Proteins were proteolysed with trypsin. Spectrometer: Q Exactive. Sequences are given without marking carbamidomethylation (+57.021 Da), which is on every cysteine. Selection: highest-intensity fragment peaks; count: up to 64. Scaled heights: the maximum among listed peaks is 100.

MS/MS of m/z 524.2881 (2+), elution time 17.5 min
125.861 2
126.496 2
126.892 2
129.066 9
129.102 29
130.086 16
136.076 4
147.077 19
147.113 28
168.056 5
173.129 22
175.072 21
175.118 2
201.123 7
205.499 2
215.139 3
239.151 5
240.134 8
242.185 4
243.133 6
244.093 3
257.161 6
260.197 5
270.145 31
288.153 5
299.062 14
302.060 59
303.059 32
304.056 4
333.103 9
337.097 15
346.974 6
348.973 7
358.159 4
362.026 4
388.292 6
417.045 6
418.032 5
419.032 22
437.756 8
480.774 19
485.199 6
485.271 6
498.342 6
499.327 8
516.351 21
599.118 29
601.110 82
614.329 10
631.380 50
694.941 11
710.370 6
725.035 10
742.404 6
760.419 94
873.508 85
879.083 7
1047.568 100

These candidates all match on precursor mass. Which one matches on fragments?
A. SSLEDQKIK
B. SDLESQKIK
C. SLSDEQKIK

The peptide is SSLEDQKIK (A).

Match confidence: very high, 99%
Ion assignments:
  129.102 y1-H2O
  130.086 y1-NH3
  147.077 a2
  147.113 y1
  173.129 internal SL-CO
  175.072 b2
  201.123 internal SL
  215.139 internal LE-CO
  242.185 y2-H2O
  243.133 internal LE
  244.093 internal DQ
  257.161 internal QK
  260.197 y2
  270.145 b3-H2O
  288.153 b3
  358.159 internal LED
  388.292 y3
  480.774 y8(2+)
  485.271 internal DQKI
  498.342 y4-H2O
  499.327 y4-NH3
  516.351 y4
  631.380 y5
  742.404 y6-H2O
  760.419 y6
  873.508 y7
  1047.568 precursor